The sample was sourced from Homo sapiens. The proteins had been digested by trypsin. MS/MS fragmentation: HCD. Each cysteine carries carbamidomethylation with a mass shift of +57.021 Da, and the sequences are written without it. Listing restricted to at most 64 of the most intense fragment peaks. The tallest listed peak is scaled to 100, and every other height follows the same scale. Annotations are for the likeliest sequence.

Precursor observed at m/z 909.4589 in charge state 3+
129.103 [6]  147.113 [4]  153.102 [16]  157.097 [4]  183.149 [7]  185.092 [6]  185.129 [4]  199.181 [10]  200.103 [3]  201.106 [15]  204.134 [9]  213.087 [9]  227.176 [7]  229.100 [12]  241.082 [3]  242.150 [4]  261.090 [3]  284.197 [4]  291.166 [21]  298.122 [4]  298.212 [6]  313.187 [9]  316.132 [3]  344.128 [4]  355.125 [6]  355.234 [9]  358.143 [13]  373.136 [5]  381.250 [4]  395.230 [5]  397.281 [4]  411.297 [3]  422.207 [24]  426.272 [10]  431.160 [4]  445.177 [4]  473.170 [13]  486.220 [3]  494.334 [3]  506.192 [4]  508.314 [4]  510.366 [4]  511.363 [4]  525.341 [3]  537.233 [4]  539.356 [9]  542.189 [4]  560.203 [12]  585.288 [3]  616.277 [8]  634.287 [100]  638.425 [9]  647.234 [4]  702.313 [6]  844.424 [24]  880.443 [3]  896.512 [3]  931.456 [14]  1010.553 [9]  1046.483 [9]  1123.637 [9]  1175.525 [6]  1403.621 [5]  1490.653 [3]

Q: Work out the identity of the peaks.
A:
- 147.113: y1 +K
- 204.134: y2 +G
- 291.166: y3 +S
- 422.207: y4 +M
- 537.233: y5 +D
- 634.287: y6 +P
- 844.424: y8 +PI
- 931.456: y9 +S
- 1046.483: y10 +D
- 1175.525: y11 +E
- 1403.621: y13 +PM
- 702.313: y13++
- 1490.653: y14 +S
- 227.176: b2 +LL
- 355.234: b3 +Q
- 426.272: b4 +A
- 539.356: b5 +L
- 638.425: b6 +V
- 896.512: b8 +EE
- 1010.553: b9 +N
- 1123.637: b10 +I
- 129.103: y1-H2O
- 616.277: y6-H2O
- 199.181: a2
- 511.363: a5
- 157.097: internal-SP-CO
- 185.092: internal-SP
- 185.129: internal-AL
- 200.103: internal-QA
- 201.106: internal-PM-CO
- 213.087: internal-PD
- 229.100: internal-PM
- 242.150: internal-LQ
- 261.090: internal-ME
- 284.197: internal-ALV
- 298.122: internal-SPM-H2O
- 313.187: internal-LQA
- 316.132: internal-SPM
- 344.128: internal-PDM
- 355.125: internal-EEN-H2O
- 358.143: internal-PME
- 373.136: internal-EEN
- 395.230: internal-SPIP
- 431.160: internal-PDMS
- 445.177: internal-SPME
- 473.170: internal-PMED
- 486.220: internal-EENI
- 560.203: internal-PMEDS

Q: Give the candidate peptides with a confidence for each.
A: LLQALVEENIISPMEDSPIPDMSGK
P(correct): 99%
Other contenders: none found

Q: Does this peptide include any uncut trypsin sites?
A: Missed sites: 0.

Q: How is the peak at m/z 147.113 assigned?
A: Peak at m/z 147.113, assigned y1: the last residue (K), charge 1+.

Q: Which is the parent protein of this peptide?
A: Transcriptional adapter 3 (TADA3, O75528), residues 264 to 288.

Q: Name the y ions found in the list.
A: y1, y2, y3, y4, y5, y6, y8, y9, y10, y11, y13 and y14.